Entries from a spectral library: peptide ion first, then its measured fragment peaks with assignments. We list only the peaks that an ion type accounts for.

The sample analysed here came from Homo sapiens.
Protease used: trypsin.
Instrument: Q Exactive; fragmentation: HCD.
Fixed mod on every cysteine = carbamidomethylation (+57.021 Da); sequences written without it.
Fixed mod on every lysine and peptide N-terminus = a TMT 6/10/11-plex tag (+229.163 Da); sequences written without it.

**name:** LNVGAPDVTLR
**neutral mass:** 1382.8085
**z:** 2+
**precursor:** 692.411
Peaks
158.092 ... 11 = y1-NH3
175.119 ... 50 = y1
187.144 ... 8 = int TL-CO
213.087 ... 26 = int PD
215.139 ... 9 = int TL
230.170 ... 100 = cleaved tag
271.140 ... 3 = int NVG
271.176 ... 11 = y2-NH3
288.203 ... 7 = y2
312.156 ... 12 = int PDV
315.259 ... 30 = a1
343.254 ... 37 = b1
372.225 ... 6 = y3-NH3
389.251 ... 10 = y3
413.204 ... 6 = int PDVT
429.303 ... 7 = a2
457.298 ... 47 = b2
470.309 ... 2 = y4-H2O
488.319 ... 86 = y4
528.371 ... 17 = a3
556.365 ... 18 = b3
586.320 ... 4 = y5-NH3
613.387 ... 32 = b4
656.431 ... 17 = a5
683.373 ... 6 = y6-NH3
683.903 ... 7 = p-NH3^2
684.425 ... 54 = b5
700.399 ... 14 = y6
771.435 ... 6 = y7
828.456 ... 26 = y8
896.504 ... 56 = b7
927.527 ... 13 = y9
995.572 ... 8 = b8
1024.542 ... 5 = y10-NH3
1041.568 ... 29 = y10
1078.610 ... 5 = b9-H2O
1096.621 ... 8 = b9
Match confidence: 99%

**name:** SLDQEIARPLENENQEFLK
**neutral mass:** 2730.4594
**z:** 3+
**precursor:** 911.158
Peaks
230.170 ... 100 = cleaved tag
244.093 ... 6 = int DQ
289.207 ... 12 = a1
317.203 ... 35 = b1
376.276 ... 64 = y1
402.292 ... 11 = a2
430.286 ... 22 = b2
489.360 ... 38 = y2
545.314 ... 96 = b3
571.822 ... 18 = b8^2
636.429 ... 32 = y3
673.373 ... 21 = b4
741.413 ... 14 = b11^2
765.471 ... 18 = y4
774.422 ... 12 = a5
798.434 ... 7 = b12^2
802.415 ... 56 = b5
862.955 ... 10 = b13^2
893.529 ... 8 = y5
905.157 ... 10 = p-H2O^3
905.488 ... 19 = p-NH3^3
915.500 ... 20 = b6
919.977 ... 11 = b14^2
965.536 ... 12 = y14^2
984.005 ... 12 = b15^2
986.534 ... 20 = b7
1007.574 ... 15 = y6
1048.528 ... 37 = b16^2
1094.084 ... 35 = y16^2
1122.064 ... 13 = b17^2
1125.609 ... 23 = b8-NH3
1136.615 ... 6 = y7
1142.640 ... 6 = b8
1151.600 ... 7 = y17^2
1178.601 ... 8 = b18^2
1208.139 ... 8 = y18^2
1250.655 ... 12 = y8
1251.660 ... 17 = y8 13C
1589.837 ... 20 = y11
Match confidence: 99%

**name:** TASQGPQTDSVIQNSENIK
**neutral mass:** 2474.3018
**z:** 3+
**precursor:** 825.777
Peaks
155.082 ... 7 = int GP
226.119 ... 12 = int PQ
230.170 ... 51 = cleaved tag
376.274 ... 88 = y1
402.255 ... 12 = b2
489.287 ... 18 = b3
489.360 ... 43 = y2
599.339 ... 15 = b4-H2O
603.402 ... 14 = y3
617.345 ... 77 = b4
674.368 ... 100 = b5
732.443 ... 12 = y4
802.448 ... 12 = y5-NH3
819.476 ... 41 = y5
899.480 ... 40 = b7
933.522 ... 39 = y6
1044.555 ... 11 = y7-NH3
1061.581 ... 11 = y7
1115.555 ... 34 = b9
1174.668 ... 13 = y8
1184.574 ... 15 = b10-H2O
1202.581 ... 17 = b10
1301.654 ... 16 = b11
Match confidence: 99%

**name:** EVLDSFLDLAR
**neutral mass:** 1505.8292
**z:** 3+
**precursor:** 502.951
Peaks
120.081 ... 100 = F immonium
157.134 ... 4 = int LA-CO
158.093 ... 14 = y1-NH3
175.072 ... 2 = int DS-CO
175.119 ... 51 = y1
185.056 ... 4 = int DS-H2O
185.129 ... 4 = int LA
201.124 ... 17 = int LD-CO
203.067 ... 2 = int DS
207.113 ... 15 = int SF-CO
229.119 ... 18 = int LD
229.130 ... 18 = y2-NH3
230.171 ... 15 = cleaved tag
233.165 ... 7 = int FL-CO
235.108 ... 3 = int SF
246.157 ... 13 = y2
261.160 ... 1 = int FL
300.156 ... 4 = int DLA
331.218 ... 15 = a1
342.214 ... 6 = y3-NH3
359.214 ... 67 = b1
359.241 ... 75 = y3
376.187 ... 4 = int FLD
430.287 ... 23 = a2
440.272 ... 3 = b2-H2O
456.258 ... 2 = y4-H2O
457.242 ... 7 = y4-NH3
458.282 ... 89 = b2
474.268 ... 84 = y4
543.372 ... 6 = a3
569.343 ... 2 = y5-H2O
570.325 ... 3 = y5-NH3
571.367 ... 37 = b3
587.353 ... 66 = y5
686.394 ... 99 = b4
734.422 ... 12 = y6
745.432 ... 9 = a5
755.416 ... 35 = b5-H2O
773.426 ... 42 = b5
821.454 ... 9 = y7
892.500 ... 7 = a6
902.485 ... 5 = b6-H2O
920.495 ... 6 = b6
936.480 ... 5 = y8
Match confidence: 99%

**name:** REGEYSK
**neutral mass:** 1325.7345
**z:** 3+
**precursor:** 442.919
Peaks
136.076 ... 79 = Y immonium
187.071 ... 3 = int EG
193.639 ... 4 = b1^2
230.170 ... 83 = cleaved tag
258.161 ... 4 = b2^2
286.671 ... 10 = b3^2
351.192 ... 33 = b4^2
376.276 ... 56 = y1
432.724 ... 4 = b5^2
445.298 ... 4 = y2-H2O
462.242 ... 4 = y6-H2O^2
463.307 ... 100 = y2
476.242 ... 9 = b6^2
498.288 ... 18 = b2-NH3
555.309 ... 43 = b3-NH3
626.371 ... 26 = y3
684.350 ... 53 = b4-NH3
701.379 ... 4 = b4
812.441 ... 8 = y5
847.418 ... 9 = b5-NH3
941.471 ... 4 = y6
Match confidence: 99%

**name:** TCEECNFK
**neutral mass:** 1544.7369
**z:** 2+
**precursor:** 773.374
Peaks
230.170 ... 100 = cleaved tag
303.224 ... 6 = a1
331.218 ... 28 = b1
376.275 ... 39 = y1
491.248 ... 8 = b2
523.344 ... 18 = y2
592.296 ... 15 = a3
620.292 ... 15 = b3
637.387 ... 7 = y3
749.334 ... 24 = b4
797.418 ... 16 = y4
909.361 ... 5 = b5
926.461 ... 6 = y5
1023.407 ... 24 = b6
1170.474 ... 16 = b7
1215.536 ... 8 = y7
Match confidence: 99%